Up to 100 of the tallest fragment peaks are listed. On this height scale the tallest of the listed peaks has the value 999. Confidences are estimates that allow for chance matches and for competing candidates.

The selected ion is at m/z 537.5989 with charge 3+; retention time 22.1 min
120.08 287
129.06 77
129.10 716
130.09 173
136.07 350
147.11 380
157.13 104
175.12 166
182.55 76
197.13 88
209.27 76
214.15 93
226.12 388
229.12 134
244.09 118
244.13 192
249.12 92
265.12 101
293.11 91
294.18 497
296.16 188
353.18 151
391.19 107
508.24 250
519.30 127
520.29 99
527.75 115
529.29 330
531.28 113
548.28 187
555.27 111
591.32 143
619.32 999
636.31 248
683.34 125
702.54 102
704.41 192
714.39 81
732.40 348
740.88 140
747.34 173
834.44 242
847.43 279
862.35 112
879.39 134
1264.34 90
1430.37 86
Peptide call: LRDYALDQQDM[+15.9949]VK
ID confidence: 99%
Mods: oxidation on M11
Theoretical neutral mass: 1609.7770 Da
Explained intensity: 48%
Bonds covered: 7 of 12
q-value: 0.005
Observed mass: 1609.775 Da
Interpreted peaks: 129.10 -> y1-H2O, 130.09 -> y1-NH3, 136.07 -> imm Y, 147.11 -> y1, 508.24 -> y4, 520.29 -> a4, 548.28 -> b4, 619.32 -> b5, 636.31 -> y5, 714.39 -> b6-H2O, 732.40 -> b6, 747.34 -> y6-NH3, 847.43 -> b7, 862.35 -> y7-NH3, 879.39 -> y7

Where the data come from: Sample: Caenorhabditis elegans. Sample details: material: embryos; treatment: heat stress (26 °C); extract: GFP-Trap immunoprecipitation. Peptides were produced with trypsin as the protease. Spectra from Orbitrap Exploris 480, fragmentation method HCD.